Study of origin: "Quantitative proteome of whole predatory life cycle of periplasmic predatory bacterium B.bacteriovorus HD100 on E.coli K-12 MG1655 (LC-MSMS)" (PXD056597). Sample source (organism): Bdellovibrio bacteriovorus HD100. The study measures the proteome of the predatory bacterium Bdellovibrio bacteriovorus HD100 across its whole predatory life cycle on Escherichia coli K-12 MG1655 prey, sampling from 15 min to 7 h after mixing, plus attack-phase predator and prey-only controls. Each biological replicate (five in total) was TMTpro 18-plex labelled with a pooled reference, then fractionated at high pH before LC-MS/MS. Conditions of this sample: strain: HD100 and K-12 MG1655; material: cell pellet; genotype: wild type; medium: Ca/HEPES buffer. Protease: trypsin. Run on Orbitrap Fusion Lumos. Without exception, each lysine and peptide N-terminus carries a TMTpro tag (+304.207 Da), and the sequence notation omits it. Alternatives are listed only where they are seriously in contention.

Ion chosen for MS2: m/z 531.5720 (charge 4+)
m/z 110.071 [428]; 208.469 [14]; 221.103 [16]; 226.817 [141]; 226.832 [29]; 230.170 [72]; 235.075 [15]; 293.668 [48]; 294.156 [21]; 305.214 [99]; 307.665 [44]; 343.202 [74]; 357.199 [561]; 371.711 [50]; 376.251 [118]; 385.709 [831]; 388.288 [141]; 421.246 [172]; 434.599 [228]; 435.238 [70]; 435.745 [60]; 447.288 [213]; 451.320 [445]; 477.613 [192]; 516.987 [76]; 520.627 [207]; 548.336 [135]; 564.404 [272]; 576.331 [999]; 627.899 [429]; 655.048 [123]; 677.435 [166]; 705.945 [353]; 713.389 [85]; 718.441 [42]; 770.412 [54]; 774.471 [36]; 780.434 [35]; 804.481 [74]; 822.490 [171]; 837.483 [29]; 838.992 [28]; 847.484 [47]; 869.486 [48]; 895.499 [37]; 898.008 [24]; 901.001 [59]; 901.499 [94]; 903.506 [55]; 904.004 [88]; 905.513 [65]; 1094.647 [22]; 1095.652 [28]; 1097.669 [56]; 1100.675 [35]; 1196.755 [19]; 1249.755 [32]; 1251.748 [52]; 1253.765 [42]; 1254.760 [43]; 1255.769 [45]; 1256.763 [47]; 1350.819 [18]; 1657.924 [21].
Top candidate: AAEHGVKEEIK (prob. 99%)
PTMs: only the fixed ones | Chemical formula: C76[13C]21H162N18[15N]6O27 | Mass error: +1.0 ppm | Protein match: succinate dehydrogenase (sdhA, Q6MRQ0) | Observed mass: 2122.259 Da
Fragment annotation: 576.331 b3, 385.709 b5^2+, 357.199 b4^2+, 451.320 y1, 627.899 y5^2+, 110.071 Imm-H, 705.945 y7^2+, 564.404 y2, 434.599 b7^3+, 447.288 b2, 520.627 b9^3+, 477.613 b8^3+, 822.490 y4, 677.435 y6^2+, 548.336 a3, 376.251 b1, 305.214 cleaved tag, 713.389 b4, 804.481 y4-H2O, 770.412 b5, 869.486 b6, 718.441 int GVKE, 774.471 y8^2+, 780.434 b9^2+, 838.992 y9^2+, 294.156 int HGV